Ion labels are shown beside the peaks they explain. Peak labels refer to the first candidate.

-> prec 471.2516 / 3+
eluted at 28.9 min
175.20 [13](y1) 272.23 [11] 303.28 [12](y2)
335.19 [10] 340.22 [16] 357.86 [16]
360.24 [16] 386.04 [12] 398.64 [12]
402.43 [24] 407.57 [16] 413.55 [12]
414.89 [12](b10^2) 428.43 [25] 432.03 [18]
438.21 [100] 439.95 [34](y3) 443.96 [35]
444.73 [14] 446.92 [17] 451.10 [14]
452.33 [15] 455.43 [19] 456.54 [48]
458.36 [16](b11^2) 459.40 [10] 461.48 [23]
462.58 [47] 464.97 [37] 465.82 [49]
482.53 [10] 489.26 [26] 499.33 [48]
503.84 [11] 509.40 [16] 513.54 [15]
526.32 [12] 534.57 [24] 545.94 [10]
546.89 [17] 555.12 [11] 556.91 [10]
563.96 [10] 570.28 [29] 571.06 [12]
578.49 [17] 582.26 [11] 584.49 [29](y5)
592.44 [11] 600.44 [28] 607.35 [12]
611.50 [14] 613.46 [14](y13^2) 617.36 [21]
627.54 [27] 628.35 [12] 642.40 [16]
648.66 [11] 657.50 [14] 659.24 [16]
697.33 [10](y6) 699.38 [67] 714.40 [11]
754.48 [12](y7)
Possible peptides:
1. SVAKAGSGGLSGHQR, 99%
Formula: C57H98N22O20
Theoretical neutral mass: 1410.7328 Da
Bonds covered: 8 of 14
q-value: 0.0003
Protein: Spastin (SPAST, A0ABM5FTW2)
Observed mass: 1410.733 Da
Stretches of unproven order: S1-V2, A3-G8

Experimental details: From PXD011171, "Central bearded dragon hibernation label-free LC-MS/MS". Species of origin: Pogona vitticeps. Digested with trypsin. Data were collected on Orbitrap Fusion Lumos. Fragments were measured at unit resolution, so match them within 0.5 m/z.